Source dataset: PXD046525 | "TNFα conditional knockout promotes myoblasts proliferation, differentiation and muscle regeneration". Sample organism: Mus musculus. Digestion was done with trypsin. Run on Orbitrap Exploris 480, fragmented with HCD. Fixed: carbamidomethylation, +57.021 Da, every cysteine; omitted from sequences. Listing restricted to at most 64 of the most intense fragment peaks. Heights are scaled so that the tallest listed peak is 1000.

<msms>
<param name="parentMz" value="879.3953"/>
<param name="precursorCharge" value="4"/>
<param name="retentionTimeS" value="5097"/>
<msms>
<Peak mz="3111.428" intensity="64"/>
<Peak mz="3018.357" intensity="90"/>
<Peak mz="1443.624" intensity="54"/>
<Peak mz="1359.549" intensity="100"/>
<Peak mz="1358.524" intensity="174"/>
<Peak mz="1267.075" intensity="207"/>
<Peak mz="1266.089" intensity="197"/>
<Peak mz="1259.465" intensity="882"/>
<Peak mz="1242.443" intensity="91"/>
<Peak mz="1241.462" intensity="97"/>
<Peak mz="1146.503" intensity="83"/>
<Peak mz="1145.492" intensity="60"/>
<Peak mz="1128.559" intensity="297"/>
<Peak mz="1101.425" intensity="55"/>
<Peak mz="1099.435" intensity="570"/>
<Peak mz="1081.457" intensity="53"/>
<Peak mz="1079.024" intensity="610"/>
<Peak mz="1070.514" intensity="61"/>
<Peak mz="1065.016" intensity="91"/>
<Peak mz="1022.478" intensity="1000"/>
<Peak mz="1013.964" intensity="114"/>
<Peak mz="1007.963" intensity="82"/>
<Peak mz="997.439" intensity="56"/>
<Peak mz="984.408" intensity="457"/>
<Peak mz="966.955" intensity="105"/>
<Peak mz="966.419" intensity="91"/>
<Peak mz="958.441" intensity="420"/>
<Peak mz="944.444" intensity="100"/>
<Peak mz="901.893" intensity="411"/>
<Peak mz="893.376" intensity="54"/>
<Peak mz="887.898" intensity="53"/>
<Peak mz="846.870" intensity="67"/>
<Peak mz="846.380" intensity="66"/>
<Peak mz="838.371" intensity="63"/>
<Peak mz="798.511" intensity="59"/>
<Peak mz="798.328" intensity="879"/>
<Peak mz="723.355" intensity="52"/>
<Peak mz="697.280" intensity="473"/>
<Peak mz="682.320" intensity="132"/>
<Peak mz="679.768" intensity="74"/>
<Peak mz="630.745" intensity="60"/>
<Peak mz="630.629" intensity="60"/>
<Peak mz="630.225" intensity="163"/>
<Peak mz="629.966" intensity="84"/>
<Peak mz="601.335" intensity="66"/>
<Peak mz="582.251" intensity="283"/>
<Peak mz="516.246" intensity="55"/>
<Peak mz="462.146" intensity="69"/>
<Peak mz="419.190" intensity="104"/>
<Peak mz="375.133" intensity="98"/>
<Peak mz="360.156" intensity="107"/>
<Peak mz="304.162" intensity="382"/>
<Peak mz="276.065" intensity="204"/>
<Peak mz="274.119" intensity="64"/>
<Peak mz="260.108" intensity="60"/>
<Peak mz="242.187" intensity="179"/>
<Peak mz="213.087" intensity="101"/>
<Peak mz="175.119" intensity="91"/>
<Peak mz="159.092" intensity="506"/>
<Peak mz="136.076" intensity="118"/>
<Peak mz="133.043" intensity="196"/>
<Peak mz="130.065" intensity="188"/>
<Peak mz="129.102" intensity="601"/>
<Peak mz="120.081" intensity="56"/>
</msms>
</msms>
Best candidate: LKPDFPDAYCNLAHCLQIVCDWTDYDER
Chance of being right: 98%
Mods: only the fixed ones
Precursor error: +2.6 ppm
Explained intensity: 76%
Bonds covered: 15 of 27
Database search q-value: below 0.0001
From protein: UDP-N-acetylglucosamine--peptide N-acetylglucosaminyltransferase 110 kDa subunit (Ogt, Q8CGY8)
Measured neutral mass: 3513.552 Da
Order taken from the database: L1-K2, P3-F5, P6-C15
Fragment matches: 120.08 is F immonium, 133.04 is C(cam) immonium, 136.08 is Y immonium, 159.09 is W immonium, 175.12 is y1, 213.09 is internal PD, 242.19 is b2, 260.11 is internal VC, 276.07 is internal CD, 304.16 is y2, 360.16 is internal PDF, 375.13 is internal VCD, 419.19 is y3, 462.15 is internal CDW, 582.25 is y4, 601.34 is b5, 679.77 is y10^2+, 697.28 is y5, 798.33 is y6, 901.89 is b15^2+, 958.44 is b16^2+, 984.41 is y7, 1013.96 is b17-17^2+, 1022.48 is b17^2+, 1070.51 is b18-17^2+, 1079.02 is b18^2+, 1099.44 is y8, 1128.56 is b19^2+, 1145.49 is y18-18^2+, 1241.46 is y9-18, 1242.44 is y9-17, 1259.47 is y9, 1266.09 is b21^2+, 1358.52 is y10